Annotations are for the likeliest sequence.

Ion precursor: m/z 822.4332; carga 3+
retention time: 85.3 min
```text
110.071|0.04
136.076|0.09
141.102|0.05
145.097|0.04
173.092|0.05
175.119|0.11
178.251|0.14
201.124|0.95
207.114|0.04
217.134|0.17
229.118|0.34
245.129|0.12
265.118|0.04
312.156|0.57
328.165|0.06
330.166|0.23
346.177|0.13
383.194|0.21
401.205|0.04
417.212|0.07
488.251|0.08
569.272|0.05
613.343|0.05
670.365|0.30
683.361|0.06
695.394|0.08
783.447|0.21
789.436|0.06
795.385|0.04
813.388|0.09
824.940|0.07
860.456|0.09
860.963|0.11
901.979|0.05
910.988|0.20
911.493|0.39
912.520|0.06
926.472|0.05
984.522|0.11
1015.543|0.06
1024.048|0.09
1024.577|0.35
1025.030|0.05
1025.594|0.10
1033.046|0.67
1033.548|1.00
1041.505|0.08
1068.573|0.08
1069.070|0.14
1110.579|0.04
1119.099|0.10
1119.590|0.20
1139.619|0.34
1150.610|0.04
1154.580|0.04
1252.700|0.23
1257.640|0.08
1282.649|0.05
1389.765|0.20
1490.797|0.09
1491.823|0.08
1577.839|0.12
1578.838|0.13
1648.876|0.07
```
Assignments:
- y_1 +R, 175.119
- y_5, 613.343
- y_6 +G, 670.365
- y_7 +I, 783.447
- y_8 +Q, 911.493
- y_9 +L, 1024.577
- y_10 +D, 1139.619
- y_11 +L, 1252.700
- y_12 +H, 1389.765
- y_12(2+), 695.394
- y_13 +T, 1490.797
- y_14 +S, 1577.839
- y_14(2+), 789.436
- y_15 +A, 1648.876
- y_15(2+), 824.940
- y_16(2+) +A, 860.456
- y_17(2+) +T, 910.988
- y_18(2+) +F, 984.522
- y_19(2+) +P, 1033.046
- y_20(2+) +A, 1068.573
- y_21(2+) +T, 1119.099
- b_2 +DI, 229.118
- b_3 +T, 330.166
- b_4 +A, 401.205
- y_17-H2O(2+), 901.979
- y_19-H2O(2+), 1024.048
- y_21-NH3(2+), 1110.579
- b_3-H2O, 312.156
- b_4-H2O, 383.194
- a_2, 201.124
- int(TA-CO), 145.097
- int(TA), 173.092
- int(PF-CO), 217.134
- int(PF), 245.129
- int(PFT-H2O), 328.165
- int(PFT), 346.177
- int(TAPF), 417.212
- int(PFTAA), 488.251
- immonium H, 110.071
- y_16(2+) isotope, 860.963
- y_19(2+) isotope, 1033.548
- y_20(2+) isotope, 1069.070
- y_14 isotope, 1578.838
Match: DITAPFTAASTHLDLQIGSTHIR - 99%
Mods: none
Molecular formula: C108H173N31O35
Theoretical neutral mass: 2464.2710 Da
Explained intensity: 85%
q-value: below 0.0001
From protein: Hydroxyneurosporene synthase (CrtC) (Moth_1148, Q2RJC7)
Location: 79-101
Species: Moorella thermoacetica
Measured neutral mass: 2464.278 Da
Residues the ladder does not order: D1-I2, S19-I22

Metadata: The origin of the sample is Moorella thermoacetica ATCC 39073. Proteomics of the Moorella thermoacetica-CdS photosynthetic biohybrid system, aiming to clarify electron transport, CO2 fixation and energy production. The sample: strain: ATCC 39073. The protease here was trypsin. Instrument used: Orbitrap Fusion Lumos. Fragmentation used: HCD.